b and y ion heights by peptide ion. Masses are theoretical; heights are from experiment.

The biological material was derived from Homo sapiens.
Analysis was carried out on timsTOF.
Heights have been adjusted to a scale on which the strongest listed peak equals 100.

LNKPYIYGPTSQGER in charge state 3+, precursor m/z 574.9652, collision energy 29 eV
mz 228.134 intens 44 [b(2)]
mz 304.162 intens 22 [y(2)]
mz 361.183 intens 29 [y(3)]
mz 387.691 intens 51 [y(7)(2+)]
mz 416.201 intens 42 [y(8)(2+)]
mz 489.242 intens 51 [y(4)]
mz 497.733 intens 60 [y(9)(2+)]
mz 576.274 intens 75 [y(5)]
mz 616.345 intens 45 [b(5)]
mz 677.321 intens 51 [y(6)]
mz 684.333 intens 34 [y(12)(2+)]
mz 729.429 intens 65 [b(6)]
mz 748.381 intens 38 [y(13)(2+)]
mz 774.374 intens 59 [y(7)]
mz 805.402 intens 37 [y(14)(2+)]
mz 831.396 intens 100 [y(8)]
mz 892.493 intens 38 [b(7)]
mz 949.514 intens 28 [b(8)]
mz 994.459 intens 23 [y(9)]
mz 1270.606 intens 19 [y(11)]

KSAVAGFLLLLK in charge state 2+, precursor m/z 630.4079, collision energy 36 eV
mz 287.171 intens 48 [b(3)]
mz 373.281 intens 55 [y(3)]
mz 386.240 intens 100 [b(4)]
mz 457.277 intens 59 [b(5)]
mz 486.365 intens 37 [y(4)]
mz 661.367 intens 63 [b(7)]
mz 774.451 intens 70 [b(8)]
mz 803.539 intens 27 [y(7)]
mz 874.576 intens 31 [y(8)]
mz 887.535 intens 39 [b(9)]
mz 973.644 intens 16 [y(9)]
mz 1000.619 intens 27 [b(10)]
mz 1044.682 intens 33 [y(10)]
mz 1113.703 intens 27 [b(11)]
mz 1131.714 intens 39 [y(11)]

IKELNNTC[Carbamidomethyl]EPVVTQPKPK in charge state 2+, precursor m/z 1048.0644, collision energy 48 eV
mz 371.229 intens 100 [b(3)]
mz 469.313 intens 62 [y(4)]
mz 598.356 intens 36 [b(5)]
mz 698.420 intens 82 [y(6)]
mz 813.446 intens 30 [b(7)]
mz 1102.520 intens 8 [b(9)]
mz 1122.652 intens 68 [y(10)]
mz 1282.682 intens 50 [y(11)]
mz 1298.641 intens 42 [b(11)]
mz 1383.730 intens 18 [y(12)]
mz 1397.709 intens 54 [b(12)]
mz 1497.773 intens 41 [y(13)]

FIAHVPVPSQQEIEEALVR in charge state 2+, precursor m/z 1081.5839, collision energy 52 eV
mz 458.309 intens 46 [y(4)]
mz 469.256 intens 80 [b(4)]
mz 568.324 intens 100 [b(5)]
mz 587.351 intens 55 [y(5)]
mz 764.445 intens 87 [b(7)]
mz 1076.589 intens 34 [b(10)]
mz 1086.579 intens 61 [y(9)]
mz 1398.722 intens 16 [y(12)]
mz 1446.774 intens 9 [b(13)]

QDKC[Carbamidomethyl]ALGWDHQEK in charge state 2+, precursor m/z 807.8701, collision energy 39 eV
mz 404.214 intens 81 [y(3)]
mz 532.218 intens 100 [b(4)]
mz 541.273 intens 83 [y(4)]
mz 656.300 intens 51 [y(5)]
mz 773.361 intens 48 [b(7)]
mz 899.401 intens 85 [y(7)]
mz 1074.467 intens 50 [b(9)]
mz 1083.522 intens 71 [y(9)]
mz 1243.552 intens 56 [y(10)]

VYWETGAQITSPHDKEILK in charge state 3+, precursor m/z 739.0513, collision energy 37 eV
mz 260.197 intens 69 [y(2)]
mz 263.139 intens 38 [b(2)]
mz 449.218 intens 37 [b(3)]
mz 630.419 intens 84 [y(5)]
mz 640.864 intens 37 [y(11)(2+)]
mz 679.309 intens 52 [b(5)]
mz 704.893 intens 37 [y(12)(2+)]
mz 740.412 intens 80 [y(13)(2+)]
mz 819.446 intens 100 [y(15)(2+)]
mz 882.504 intens 50 [y(7)]
mz 883.968 intens 74 [y(16)(2+)]
mz 977.007 intens 82 [y(17)(2+)]
mz 979.557 intens 11 [y(8)]
mz 1048.510 intens 35 [b(9)]
mz 1066.589 intens 65 [y(9)]
mz 1167.637 intens 38 [y(10)]
mz 1333.642 intens 30 [b(12)]
mz 1408.779 intens 29 [y(12)]

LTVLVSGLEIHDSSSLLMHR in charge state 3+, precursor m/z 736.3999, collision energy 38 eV
mz 215.139 intens 28 [b(2)]
mz 312.178 intens 31 [y(2)]
mz 314.207 intens 26 [b(3)]
mz 427.292 intens 32 [b(4)]
mz 556.302 intens 24 [y(4)]
mz 591.788 intens 33 [y(10)(2+)]
mz 648.330 intens 30 [y(11)(2+)]
mz 669.386 intens 41 [y(5)]
mz 712.851 intens 36 [y(12)(2+)]
mz 756.419 intens 35 [y(6)]
mz 769.393 intens 14 [y(13)(2+)]
mz 769.907 intens 35 [b(15)(2+)]
mz 797.904 intens 44 [y(14)(2+)]
mz 841.420 intens 39 [y(15)(2+)]
mz 843.451 intens 35 [y(7)]
mz 890.954 intens 100 [y(16)(2+)]
mz 930.483 intens 14 [y(8)]
mz 947.496 intens 56 [y(17)(2+)]
mz 948.511 intens 33 [b(18)(2+)]
mz 997.030 intens 36 [y(18)(2+)]
mz 1045.510 intens 16 [y(9)]
mz 1047.554 intens 16 [y(19)(2+)]
mz 1182.568 intens 23 [y(10)]
mz 1295.652 intens 23 [y(11)]
mz 1424.695 intens 18 [y(12)]
mz 1681.833 intens 5 [y(15)]